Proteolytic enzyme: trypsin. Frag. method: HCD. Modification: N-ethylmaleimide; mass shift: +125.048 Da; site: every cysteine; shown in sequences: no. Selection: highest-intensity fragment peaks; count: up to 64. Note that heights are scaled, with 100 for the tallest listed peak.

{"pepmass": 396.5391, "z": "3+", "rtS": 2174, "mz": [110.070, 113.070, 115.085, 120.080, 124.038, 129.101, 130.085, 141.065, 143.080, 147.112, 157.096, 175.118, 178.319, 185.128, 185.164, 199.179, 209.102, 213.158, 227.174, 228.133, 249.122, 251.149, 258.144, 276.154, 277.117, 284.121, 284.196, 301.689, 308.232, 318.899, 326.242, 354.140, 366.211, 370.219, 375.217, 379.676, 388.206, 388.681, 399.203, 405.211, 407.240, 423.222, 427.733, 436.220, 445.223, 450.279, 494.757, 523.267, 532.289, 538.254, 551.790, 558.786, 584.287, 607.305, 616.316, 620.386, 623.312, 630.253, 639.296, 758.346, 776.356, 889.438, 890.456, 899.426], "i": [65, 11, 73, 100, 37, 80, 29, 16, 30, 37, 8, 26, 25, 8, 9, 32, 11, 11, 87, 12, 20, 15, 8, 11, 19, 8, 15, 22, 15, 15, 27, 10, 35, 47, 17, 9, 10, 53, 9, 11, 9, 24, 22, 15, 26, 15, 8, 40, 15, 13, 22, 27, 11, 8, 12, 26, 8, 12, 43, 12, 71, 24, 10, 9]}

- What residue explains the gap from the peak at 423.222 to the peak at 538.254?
  Gap 115.032: aspartate (D), residue mass 115.027.

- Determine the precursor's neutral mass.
  1186.595 Da, found by subtracting 1.00728 from the m/z and multiplying the difference by 3.

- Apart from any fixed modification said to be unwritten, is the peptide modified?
  No modification to report.

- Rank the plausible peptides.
  AAGVIHTDFEK
P(correct): 99%

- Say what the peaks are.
  110.07: imm H, 115.09: a2, 120.08: imm F, 129.10: y1-18, 130.09: y1-17, 143.08: b2, 147.11: y1, 157.10: internal GV, 185.16: internal VI-28, 213.16: internal VI, 228.13: internal AGV, 249.12: internal FE-28, 251.15: internal IH, 258.14: y2-18, 276.15: y2, 277.12: internal FE, 354.14: internal HTD, 379.68: y6-18^2+, 388.68: y6^2+, 405.21: y3-18, 407.24: internal GVIH, 423.22: y3, 436.22: y7-18^2+, 445.22: y7^2+, 494.76: y8^2+, 523.27: y9^2+, 538.25: y4, 558.79: y10^2+, 639.30: y5, 758.35: y6-18, 776.36: y6, 889.44: y7

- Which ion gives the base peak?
  Identity of m/z 120.080: imm F - the immonium ion of phenylalanine.

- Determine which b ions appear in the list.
  b2.

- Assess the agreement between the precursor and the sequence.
  m/z (calc) = 396.5400; error = -2.3 ppm.